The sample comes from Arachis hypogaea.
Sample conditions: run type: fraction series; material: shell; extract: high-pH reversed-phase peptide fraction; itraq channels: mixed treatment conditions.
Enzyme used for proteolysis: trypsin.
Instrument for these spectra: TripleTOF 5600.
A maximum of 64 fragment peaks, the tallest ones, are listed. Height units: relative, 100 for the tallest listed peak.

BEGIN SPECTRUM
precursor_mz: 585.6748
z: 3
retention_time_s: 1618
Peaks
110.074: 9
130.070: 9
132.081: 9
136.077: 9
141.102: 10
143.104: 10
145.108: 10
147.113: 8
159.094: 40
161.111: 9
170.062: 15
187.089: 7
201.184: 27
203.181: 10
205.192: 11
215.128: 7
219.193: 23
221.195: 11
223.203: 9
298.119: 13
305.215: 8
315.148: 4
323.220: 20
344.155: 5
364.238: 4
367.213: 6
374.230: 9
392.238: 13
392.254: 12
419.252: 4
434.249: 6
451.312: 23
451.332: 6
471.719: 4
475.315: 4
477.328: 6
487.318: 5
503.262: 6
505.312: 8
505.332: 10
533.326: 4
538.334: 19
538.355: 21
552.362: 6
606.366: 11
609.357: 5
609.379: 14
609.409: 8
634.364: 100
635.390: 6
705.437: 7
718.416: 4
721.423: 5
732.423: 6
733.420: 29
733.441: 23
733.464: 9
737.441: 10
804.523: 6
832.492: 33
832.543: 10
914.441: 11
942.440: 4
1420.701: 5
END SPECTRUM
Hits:
#1 [iTRAQ8plex]-SLEVVWQASK[iTRAQ8plex] (confident, 99%)
Modified residues: an iTRAQ 8-plex tag on the N-terminus and an iTRAQ 8-plex tag on K10 | Calculated mass: 1754.0188 Da | Precursor error: -9.2 ppm
Peak assignments:
451.312 → y1
538.355 → y2
609.379 → y3
737.441 → y4
392.238 → b1
505.332 → b2
634.364 → b3
733.441 → b4
832.492 → b5
487.318 → b2-H2O
477.328 → a2
606.366 → a3
705.437 → a4
159.094 → imm. W